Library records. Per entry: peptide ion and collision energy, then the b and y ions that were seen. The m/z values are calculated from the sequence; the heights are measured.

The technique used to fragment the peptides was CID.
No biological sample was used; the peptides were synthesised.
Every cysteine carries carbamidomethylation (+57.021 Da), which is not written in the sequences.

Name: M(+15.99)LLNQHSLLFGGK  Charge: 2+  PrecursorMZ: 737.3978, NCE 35
261.156	37	y3
374.211	32	b3
408.224	58	y4
488.254	11	b4
521.308	32	y5
550.796	21	y10^2
607.338	84	y11^2
616.312	16	b5
634.392	21	y6
635.834	5	b11^2
664.345	16	b12^2
721.424	63	y7
753.371	16	b6
840.403	21	b7
858.483	79	y8
953.487	26	b8
986.542	32	y9
1066.571	58	b9
1100.585	100	y10
1213.669	79	y11
1270.661	11	b11
1327.683	11	b12

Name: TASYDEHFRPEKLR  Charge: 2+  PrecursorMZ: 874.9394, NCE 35
288.203	1	y2
416.298	21	y3
538.214	1	b5
541.815	44	y8^2
554.246	1	b9^2
602.773	1	b10^2
606.336	100	y9^2
642.393	32	y5
663.849	3	y10^2
667.257	4	b6
731.341	4	b12^2
745.381	5	y11^2
787.884	4	b13^2
788.897	7	y12^2
798.494	4	y6
804.316	6	b7
824.416	2	y13^2
945.563	3	y7
951.384	6	b8
1082.622	2	y8
1107.485	19	b9
1333.581	22	b11
1461.676	3	b12
1574.760	9	b13

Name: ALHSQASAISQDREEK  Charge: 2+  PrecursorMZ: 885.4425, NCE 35
322.187	18	b3
383.696	2	b8^2
405.198	2	y3
409.219	17	b4
483.754	1	b10^2
502.754	2	y8^2
537.278	15	b5
561.299	49	y4
608.315	35	b6
676.326	18	y5
681.336	6	y12^2
683.347	5	b13^2
695.347	27	b7
724.852	27	y13^2
747.868	44	b14^2
766.384	32	b8
793.382	100	y14^2
804.385	10	y6
812.390	77	b15^2
849.924	17	y15^2
879.468	8	b9
891.417	31	y7
966.500	8	b10
1004.501	29	y8
1075.538	31	y9
1094.559	6	b11
1162.570	64	y10
1209.586	49	b12
1233.607	51	y11
1361.666	20	y12
1365.687	8	b13
1448.698	42	y13
1494.729	8	b14
1585.756	4	y14
1623.772	4	b15

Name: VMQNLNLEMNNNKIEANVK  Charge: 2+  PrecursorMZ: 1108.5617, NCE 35
359.175	2	b3
360.224	10	y3
431.261	29	y4
473.218	7	b4
560.304	40	y5
572.309	2	y10^2
586.302	17	b5
673.388	30	y6
700.345	11	b6
702.351	2	y12^2
758.893	6	y13^2
801.483	13	y7
813.429	22	b7
815.914	9	y14^2
828.913	4	b14^2
872.457	16	y15^2
893.435	3	b15^2
915.526	23	y8
928.953	5	b16^2
929.478	40	y16^2
942.471	17	b8
985.975	42	b17^2
993.507	39	y17^2
1029.569	32	y9
1035.509	35	b18^2
1059.028	24	y18^2
1073.512	14	b9
1143.612	48	y10
1187.555	8	b10
1274.652	100	y11
1301.598	7	b11
1403.695	84	y12
1415.641	5	b12
1516.779	38	y13
1543.736	8	b13
1630.822	48	y14
1656.820	33	b14
1743.906	8	y15
1785.862	27	b15
1856.899	9	b16
1857.949	13	y16
1970.942	4	b17